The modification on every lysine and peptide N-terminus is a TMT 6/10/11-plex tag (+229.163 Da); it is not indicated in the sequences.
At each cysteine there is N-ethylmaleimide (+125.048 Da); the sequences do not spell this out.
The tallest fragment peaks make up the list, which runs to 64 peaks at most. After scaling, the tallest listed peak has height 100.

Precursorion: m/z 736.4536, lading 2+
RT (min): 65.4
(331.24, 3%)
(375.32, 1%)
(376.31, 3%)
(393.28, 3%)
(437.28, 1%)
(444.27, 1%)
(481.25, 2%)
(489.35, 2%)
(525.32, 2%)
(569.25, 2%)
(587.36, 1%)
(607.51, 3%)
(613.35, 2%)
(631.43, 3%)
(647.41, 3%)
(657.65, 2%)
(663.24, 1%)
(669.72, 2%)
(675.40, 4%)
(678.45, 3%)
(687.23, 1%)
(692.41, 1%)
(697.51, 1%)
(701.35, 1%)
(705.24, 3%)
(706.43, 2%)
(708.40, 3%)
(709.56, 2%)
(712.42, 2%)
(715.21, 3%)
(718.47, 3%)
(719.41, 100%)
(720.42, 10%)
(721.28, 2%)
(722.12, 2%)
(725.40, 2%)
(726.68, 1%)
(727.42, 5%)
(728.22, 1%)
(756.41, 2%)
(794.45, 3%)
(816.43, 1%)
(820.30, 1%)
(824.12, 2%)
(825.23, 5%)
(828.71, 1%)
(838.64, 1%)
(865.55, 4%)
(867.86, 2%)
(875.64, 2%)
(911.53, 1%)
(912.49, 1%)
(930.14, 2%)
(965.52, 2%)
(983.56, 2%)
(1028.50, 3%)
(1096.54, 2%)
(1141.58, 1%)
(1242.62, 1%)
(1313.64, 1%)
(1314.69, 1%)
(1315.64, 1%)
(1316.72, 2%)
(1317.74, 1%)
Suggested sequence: TLYAFSAIK
Assignment confidence: very strong, 99%
Mass error: +5.1 ppm; Explained intensity: 14%; Bond coverage: 6 of 8; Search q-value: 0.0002; Source protein: Protein DOP1A (Dop1a, Q8BL99); Neutral mass: 1470.893 Da
Marked peaks:
331.24,b1
376.31,y1
607.51,b3
647.41,y4
678.45,b4
727.42,precursor-18^2
794.45,y5
865.55,y6
1028.50,y7
1096.54,b8

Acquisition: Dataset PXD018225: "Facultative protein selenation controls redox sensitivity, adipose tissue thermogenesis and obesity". Taxonomy: Mus musculus. The proteins had been digested by trypsin. The peptide ions were fragmented by CID; the mass spectrometer was LTQ Orbitrap Velos. Fragment m/z values are accurate only to about 0.5.